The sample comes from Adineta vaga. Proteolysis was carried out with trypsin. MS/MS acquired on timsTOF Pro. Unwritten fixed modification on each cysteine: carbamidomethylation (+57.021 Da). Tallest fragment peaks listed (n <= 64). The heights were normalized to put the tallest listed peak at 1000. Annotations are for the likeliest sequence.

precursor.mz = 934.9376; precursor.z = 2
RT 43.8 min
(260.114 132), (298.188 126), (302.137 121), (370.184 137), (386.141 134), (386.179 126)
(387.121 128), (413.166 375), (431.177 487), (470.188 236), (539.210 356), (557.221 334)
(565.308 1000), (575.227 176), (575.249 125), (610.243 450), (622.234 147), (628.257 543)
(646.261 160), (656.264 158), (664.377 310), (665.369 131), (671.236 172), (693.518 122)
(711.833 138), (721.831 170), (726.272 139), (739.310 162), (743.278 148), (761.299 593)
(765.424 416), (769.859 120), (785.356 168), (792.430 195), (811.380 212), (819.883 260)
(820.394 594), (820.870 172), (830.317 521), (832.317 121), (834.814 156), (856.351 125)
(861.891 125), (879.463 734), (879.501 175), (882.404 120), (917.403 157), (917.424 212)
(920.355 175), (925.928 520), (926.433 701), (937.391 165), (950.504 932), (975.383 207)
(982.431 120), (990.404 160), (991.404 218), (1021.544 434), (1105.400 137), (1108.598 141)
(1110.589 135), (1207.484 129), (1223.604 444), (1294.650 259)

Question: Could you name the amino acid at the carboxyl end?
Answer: Arginine, symbol R.

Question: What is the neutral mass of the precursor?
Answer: The calculation (m/z − 1.00728) × 2 returns 1867.861 Da.

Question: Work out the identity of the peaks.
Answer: y4 at 565.31, y5 at 664.38, y6 at 765.42, y7 at 879.46, y8 at 950.50, y9 at 1021.54, y11 at 1223.60, y12 at 1294.65, y16^2 at 819.88, b3 at 302.14, b6 at 575.23, b7 at 646.26, b8 at 761.30, b11 at 990.40, y16-NH3^2 at 811.38, y17-NH3^2 at 861.89, b5-H2O at 470.19, b6-H2O at 557.22, b7-H2O at 628.26, b8-H2O at 743.28, b9-H2O at 830.32, precursor-H2O^2 at 925.93, precursor-NH3^2 at 926.43

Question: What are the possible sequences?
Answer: ETAADSADSAANTVNYLR
Chance of being right: 99%
Next best: -

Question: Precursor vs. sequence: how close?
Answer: Theoretical m/z = 934.9347, thus error = +3.1 ppm.

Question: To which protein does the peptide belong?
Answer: Uncharacterized protein (VCS650_LOCUS991, A0A813P2A4, Adineta steineri), residues 89 to 106 (shared; other genes: 6).

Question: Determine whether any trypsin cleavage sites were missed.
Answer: Zero missed sites.